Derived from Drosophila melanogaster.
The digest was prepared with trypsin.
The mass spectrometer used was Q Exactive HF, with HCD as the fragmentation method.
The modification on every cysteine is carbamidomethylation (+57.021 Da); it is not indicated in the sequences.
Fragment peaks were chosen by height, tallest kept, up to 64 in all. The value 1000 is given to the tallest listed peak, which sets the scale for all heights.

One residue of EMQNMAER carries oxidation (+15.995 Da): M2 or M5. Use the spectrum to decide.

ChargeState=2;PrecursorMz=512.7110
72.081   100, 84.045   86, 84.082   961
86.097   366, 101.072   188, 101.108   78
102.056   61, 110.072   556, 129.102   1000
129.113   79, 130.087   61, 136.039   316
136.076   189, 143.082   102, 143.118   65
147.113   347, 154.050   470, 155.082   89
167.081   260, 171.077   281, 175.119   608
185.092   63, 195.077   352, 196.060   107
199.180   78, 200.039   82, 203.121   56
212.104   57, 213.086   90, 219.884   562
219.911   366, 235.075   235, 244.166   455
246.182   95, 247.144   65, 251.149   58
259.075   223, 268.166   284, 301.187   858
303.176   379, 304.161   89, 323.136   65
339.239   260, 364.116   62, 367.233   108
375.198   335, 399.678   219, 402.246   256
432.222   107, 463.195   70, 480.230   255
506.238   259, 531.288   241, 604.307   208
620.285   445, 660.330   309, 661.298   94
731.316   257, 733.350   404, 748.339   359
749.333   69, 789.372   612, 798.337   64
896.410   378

Localized to M2: EM(+15.99)QNMAER. Judged by y(4) at 506.238, y(5) at 620.285 and y(6) at 748.339, the fit is to M2 and not to M5.

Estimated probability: 99%
Interpreted peaks:
y(1)	175.12
y(5)	620.29
y(6)	748.34
y(3)	375.20
y(4)	506.24
y(6)-NH3	731.32
b(2)-H2O	259.08
immonium Q	101.07
b(2)-CH4SO	213.09
y(2)	304.16
immonium E-H2O	84.05
immonium R	129.11
a(1)	102.06